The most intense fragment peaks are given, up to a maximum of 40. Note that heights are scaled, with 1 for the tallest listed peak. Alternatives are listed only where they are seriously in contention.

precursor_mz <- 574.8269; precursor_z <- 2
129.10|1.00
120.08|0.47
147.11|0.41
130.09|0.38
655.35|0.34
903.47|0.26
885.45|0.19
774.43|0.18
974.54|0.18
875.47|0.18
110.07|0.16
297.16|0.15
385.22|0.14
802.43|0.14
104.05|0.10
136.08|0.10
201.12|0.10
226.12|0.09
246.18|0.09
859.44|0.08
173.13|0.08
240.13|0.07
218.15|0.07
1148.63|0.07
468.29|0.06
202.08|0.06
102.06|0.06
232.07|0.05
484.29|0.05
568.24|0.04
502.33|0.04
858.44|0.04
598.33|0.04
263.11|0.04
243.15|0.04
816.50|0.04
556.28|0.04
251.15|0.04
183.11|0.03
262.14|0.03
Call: RLDVNGFTVK
Posterior probability: 0.99
Mods: none; Precursor error: +3.7 ppm; Matched intensity: 74%; Bond coverage: 7 of 9; From protein: Outer membrane protein beta-barrel domain-containing protein (TPE_1374, S6A8I1); Observed mass: 1147.639 Da; Order not shown by the fragments: R1-D3
Ion assignments:
- 120.08: imm F
- 129.10: y1-18
- 130.09: y1-17
- 147.11: y1
- 173.13: internal TV-28
- 183.11: internal TV-18
- 201.12: internal TV
- 246.18: y2
- 385.22: b3
- 484.29: b4
- 598.33: b5
- 655.35: b6
- 774.43: a7
- 802.43: b7
- 875.47: a8
- 885.45: b8-18
- 903.47: b8
- 974.54: y9-18

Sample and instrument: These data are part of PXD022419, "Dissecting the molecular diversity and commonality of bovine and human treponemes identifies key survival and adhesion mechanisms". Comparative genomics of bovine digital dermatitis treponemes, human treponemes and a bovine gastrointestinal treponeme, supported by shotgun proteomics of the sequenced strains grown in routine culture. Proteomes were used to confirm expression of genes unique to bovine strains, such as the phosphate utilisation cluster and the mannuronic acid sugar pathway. Sample details: organism: Treponema pedis; material: cell pellet. enzyme=trypsin. Run on Q Exactive.